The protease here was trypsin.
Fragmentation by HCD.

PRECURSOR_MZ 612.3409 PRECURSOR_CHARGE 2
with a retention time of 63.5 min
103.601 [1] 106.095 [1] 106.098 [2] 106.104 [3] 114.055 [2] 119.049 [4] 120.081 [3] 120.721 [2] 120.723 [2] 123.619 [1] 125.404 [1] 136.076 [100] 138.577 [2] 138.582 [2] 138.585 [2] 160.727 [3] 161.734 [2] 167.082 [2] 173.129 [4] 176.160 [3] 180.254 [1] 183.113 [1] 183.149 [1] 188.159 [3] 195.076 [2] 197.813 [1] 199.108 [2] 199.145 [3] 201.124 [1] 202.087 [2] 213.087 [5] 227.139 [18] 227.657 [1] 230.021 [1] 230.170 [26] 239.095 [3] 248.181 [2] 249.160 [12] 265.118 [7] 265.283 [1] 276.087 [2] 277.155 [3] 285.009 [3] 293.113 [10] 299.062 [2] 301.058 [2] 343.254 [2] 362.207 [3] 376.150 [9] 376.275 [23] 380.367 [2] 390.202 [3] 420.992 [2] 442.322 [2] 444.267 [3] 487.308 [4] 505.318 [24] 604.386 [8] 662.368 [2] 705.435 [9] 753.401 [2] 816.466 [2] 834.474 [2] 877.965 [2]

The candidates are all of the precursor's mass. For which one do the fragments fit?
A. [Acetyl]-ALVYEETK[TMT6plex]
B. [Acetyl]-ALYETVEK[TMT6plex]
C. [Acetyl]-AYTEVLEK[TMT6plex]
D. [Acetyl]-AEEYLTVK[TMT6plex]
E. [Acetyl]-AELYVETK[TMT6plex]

Answer: B

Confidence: firm
Peaks accounted for:
376.275  y1
505.318  y2
604.386  y3
705.435  y4
834.474  y5
114.055  b1
227.139  b2
390.202  b3
487.308  y2-H2O
816.466  y5-H2O
199.145  a2
362.207  a3
173.129  TV-CO internal
183.113  TV-H2O internal
201.124  TV internal
249.160  LY-CO internal
265.118  YE-CO internal
277.155  LY internal
293.113  YE internal
136.076  immonium Y
230.170  whole tag